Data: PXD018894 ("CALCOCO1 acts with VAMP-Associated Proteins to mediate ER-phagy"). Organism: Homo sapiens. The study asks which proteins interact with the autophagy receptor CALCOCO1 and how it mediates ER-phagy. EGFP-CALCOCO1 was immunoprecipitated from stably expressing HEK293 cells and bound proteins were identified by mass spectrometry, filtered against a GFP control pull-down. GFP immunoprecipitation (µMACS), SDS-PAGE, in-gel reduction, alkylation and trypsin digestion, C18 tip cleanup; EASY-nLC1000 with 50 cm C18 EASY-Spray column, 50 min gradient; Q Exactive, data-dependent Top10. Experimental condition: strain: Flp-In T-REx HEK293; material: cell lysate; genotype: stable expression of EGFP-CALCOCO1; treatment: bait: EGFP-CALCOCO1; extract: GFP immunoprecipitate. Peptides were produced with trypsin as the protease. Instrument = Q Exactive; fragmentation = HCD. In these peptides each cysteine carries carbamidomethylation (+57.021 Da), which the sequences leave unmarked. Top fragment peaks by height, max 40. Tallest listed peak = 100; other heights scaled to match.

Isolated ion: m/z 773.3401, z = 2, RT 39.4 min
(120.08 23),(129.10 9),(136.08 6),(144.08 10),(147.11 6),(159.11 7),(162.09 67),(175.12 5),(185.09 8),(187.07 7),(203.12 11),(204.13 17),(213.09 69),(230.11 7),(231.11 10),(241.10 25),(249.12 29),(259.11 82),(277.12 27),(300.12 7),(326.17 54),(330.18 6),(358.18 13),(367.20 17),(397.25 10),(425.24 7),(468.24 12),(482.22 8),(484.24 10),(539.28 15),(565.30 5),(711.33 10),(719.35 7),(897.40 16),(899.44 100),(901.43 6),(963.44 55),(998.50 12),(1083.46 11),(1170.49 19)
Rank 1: [+42.0106]-FSVSGEGEGDATYGK
Chance of being right: 85%
Competing matches: none in contention
Modified residues: acetylation on the N-terminus
Calculated mass: 1544.6631 Da
Error: +1.7 ppm
Share of listed intensity explained: 47%
Backbone bonds with an ion: 10 of 14
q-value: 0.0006
Precursor neutral mass: 1544.666 Da
Order not shown by the fragments: F1-S2, G5-E6, G7-E8, G9-D10
Annotation:
m/z 120.08: Imm-F
m/z 129.10: y1-H2O
m/z 136.08: Imm-Y
m/z 147.11: y1
m/z 162.09: a1
m/z 187.07: internal GE
m/z 204.13: y2
m/z 249.12: a2
m/z 259.11: b2-H2O
m/z 277.12: b2
m/z 358.18: b3-H2O
m/z 367.20: y3
m/z 468.24: y4
m/z 539.28: y5
m/z 711.33: y7
m/z 897.40: y9
m/z 1083.46: y11
m/z 1170.49: y12